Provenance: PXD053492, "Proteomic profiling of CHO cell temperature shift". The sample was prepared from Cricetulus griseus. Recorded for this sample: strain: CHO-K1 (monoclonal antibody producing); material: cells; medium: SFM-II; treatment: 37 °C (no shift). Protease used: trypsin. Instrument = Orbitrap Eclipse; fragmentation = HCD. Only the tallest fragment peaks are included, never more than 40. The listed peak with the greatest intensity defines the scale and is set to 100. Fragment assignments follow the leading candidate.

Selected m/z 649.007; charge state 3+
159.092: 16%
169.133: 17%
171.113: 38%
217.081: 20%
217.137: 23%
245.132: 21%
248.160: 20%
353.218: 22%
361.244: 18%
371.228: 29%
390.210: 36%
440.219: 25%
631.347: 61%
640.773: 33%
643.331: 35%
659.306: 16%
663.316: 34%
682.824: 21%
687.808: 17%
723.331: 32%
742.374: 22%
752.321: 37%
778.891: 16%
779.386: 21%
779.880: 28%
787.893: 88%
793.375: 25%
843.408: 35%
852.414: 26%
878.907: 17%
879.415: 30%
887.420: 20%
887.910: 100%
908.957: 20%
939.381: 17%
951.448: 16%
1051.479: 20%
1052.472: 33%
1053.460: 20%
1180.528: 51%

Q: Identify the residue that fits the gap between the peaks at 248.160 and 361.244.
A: The interval measures 113.084 and matches leucine or isoleucine (L/I), residue mass 113.084.

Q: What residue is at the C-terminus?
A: Lysine [K].

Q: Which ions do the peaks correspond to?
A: {"int(LG)": 171.113, "y2+": 248.160, "b3-H2O+": 353.218, "y3+": 361.244, "b3+": 371.228, "y7++": 440.219, "precursor-NH3+++": 643.331, "y12++": 682.824, "y6+": 742.374, "y14-H2O++": 778.891, "y14-NH3++": 779.386, "y14-NH3++ 13C": 779.880, "y14++": 787.893, "y15-H2O++": 843.408, "y15++": 852.414, "y16++": 908.957, "y10+": 1180.528}

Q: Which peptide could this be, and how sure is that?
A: KLEPLALGEDHHEDLTK
Reliability: 99%

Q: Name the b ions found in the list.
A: b3.

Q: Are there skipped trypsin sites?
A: Cleavage was missed after K1, for a total of 1.